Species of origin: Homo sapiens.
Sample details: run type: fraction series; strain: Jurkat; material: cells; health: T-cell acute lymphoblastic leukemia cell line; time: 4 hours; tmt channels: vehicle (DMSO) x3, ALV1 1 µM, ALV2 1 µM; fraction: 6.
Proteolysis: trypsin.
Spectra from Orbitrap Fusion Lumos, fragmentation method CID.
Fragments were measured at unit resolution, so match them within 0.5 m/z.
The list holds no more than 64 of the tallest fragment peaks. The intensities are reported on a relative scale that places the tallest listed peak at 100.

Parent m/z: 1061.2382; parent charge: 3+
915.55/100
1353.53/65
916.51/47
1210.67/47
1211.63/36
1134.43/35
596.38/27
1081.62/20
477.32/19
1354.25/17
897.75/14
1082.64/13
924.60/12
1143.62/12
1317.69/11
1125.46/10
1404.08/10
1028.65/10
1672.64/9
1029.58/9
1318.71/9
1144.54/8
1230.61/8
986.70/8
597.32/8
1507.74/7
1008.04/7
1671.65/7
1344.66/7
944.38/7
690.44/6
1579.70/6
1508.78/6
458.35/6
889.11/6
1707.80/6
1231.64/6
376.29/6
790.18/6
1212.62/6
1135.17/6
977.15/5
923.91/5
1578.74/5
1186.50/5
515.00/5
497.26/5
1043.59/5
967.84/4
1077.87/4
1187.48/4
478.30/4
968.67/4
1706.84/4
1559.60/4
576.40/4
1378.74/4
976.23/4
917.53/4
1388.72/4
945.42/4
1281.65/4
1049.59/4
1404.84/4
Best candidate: (tmt)-LGPVPSSTIEPAEAQSASSDLPQNVTK(tmt), secure, 99%
Mass error: +0.2 ppm
Matched intensity: 76%
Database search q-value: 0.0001
Neutral mass: 3180.693 Da
Order taken from the database: L1-P3, P5-I9, P11-A12, P22-Q23
Peak assignments: y1+ (376.29), y6++ (458.35), y2+ (477.32), y2+ 13C (478.30), b3+ (497.26), y7++ (515.00), y3+ (576.40), b4+ (596.38), b4+ 13C (597.32), y4+ (690.44), b16++ (897.75), y6+ (915.55), y6+ 13C (916.51), y17++ (986.70), y7+ (1028.65), b9+ (1081.62), b9+ 13C (1082.64), b21++ (1134.43), y8+ (1143.62), y8+ 13C (1144.54), b10+ (1210.67), b10+ 13C (1211.63), y9+ (1230.61), y9+ 13C (1231.64), y10+ (1317.69), y10+ 13C (1318.71), b25++ (1353.53), b12+ (1378.74), y11+ (1388.72), b26++ (1404.08), b13+ (1507.74), b13+ 13C (1508.78), b14+ (1578.74), b15+ (1706.84)